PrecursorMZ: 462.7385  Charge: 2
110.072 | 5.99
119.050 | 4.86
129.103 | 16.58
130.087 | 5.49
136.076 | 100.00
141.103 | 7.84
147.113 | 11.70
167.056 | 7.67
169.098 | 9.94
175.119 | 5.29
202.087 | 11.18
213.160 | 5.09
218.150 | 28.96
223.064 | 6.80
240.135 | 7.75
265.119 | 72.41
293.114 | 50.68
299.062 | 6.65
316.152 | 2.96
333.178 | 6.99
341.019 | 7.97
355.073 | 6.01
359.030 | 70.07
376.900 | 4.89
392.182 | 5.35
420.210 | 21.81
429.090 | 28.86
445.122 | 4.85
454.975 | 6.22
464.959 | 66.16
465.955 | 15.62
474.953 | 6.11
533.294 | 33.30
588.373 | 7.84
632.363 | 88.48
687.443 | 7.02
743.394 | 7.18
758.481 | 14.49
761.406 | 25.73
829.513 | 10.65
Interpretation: YEVLSDAK [99%]
Molecular formula: C41H65N9O15
Calculated monoisotopic mass: 923.4600 Da
Precursor mass error: +2.6 ppm
Cleavages seen: 7 of 7
Precursor neutral mass: 923.462 Da
Peaks accounted for: 136.076 -> immonium Y; 632.363 -> y6; 265.119 -> a2; 293.114 -> b2; 533.294 -> y5; 218.150 -> y2; 761.406 -> y7; 420.210 -> y4; 129.103 -> y1-H2O; 147.113 -> y1; 743.394 -> y7-H2O; 333.178 -> y3; 130.087 -> y1-NH3; 392.182 -> b3; 213.160 -> int. VL; 316.152 -> y3-NH3

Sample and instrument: Sampled organism(s): Homo sapiens. Fragmentation = HCD.